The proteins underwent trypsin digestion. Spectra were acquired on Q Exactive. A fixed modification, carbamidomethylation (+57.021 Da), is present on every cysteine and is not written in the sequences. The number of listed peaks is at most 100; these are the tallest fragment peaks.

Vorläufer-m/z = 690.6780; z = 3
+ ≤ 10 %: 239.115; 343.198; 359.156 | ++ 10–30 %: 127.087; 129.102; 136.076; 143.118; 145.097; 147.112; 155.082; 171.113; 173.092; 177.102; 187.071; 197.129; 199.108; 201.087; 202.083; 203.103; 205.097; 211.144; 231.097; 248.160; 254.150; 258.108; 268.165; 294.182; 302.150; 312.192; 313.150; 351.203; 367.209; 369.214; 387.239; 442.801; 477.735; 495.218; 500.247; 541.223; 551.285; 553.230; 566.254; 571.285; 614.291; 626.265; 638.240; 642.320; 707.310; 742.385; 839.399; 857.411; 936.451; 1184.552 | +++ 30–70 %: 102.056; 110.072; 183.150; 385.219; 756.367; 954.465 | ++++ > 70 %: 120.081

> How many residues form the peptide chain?
Peptide length = 20 residues.

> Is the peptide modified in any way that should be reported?
No reportable modification.

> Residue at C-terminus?
K, lysine.

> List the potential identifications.
FGPLTAEGITEPTNAADHTK (very high, 99%)

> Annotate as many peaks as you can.
147.112: y1 | 248.160: y2 | 385.219: y3 | 500.247: y4 | 571.285: y5 | 642.320: y6 | 756.367: y7 | 857.411: y8 | 954.465: y9 | 477.735: y9 2+ | 1184.552: y11 | 205.097: b2 | 302.150: b3 | 129.102: y1-H2O | 367.209: y3-H2O | 313.150: y6-NH3 2+ | 839.399: y8-H2O | 936.451: y9-H2O | 177.102: a2 | 127.087: int. GP-CO | 143.118: int. GI-CO | 145.097: int. TA-CO | 155.082: int. GP | 171.113: int. GI | 173.092: int. TA | 183.150: int. PL-CO | 187.071: int. EG | 199.108: int. PT | 201.087: int. AE | 203.103: int. TE-CO | 211.144: int. PL | 231.097: int. TE | 239.115: int. HT | 258.108: int. AEG | 268.165: int. GPL | 294.182: int. PLT-H2O | 312.192: int. PLT | 359.156: int. TAEG | 369.214: int. GPLT | 102.056: imm E | 110.072: imm H | 120.081: imm F

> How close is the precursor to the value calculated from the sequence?
Against the calculated m/z of 690.6761, the error is +2.7 ppm.

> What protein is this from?
Tenascin XB (Tnxb, A0A5F8MPH8), residues 2073 to 2092 (not unique: other genes encoding it, 1).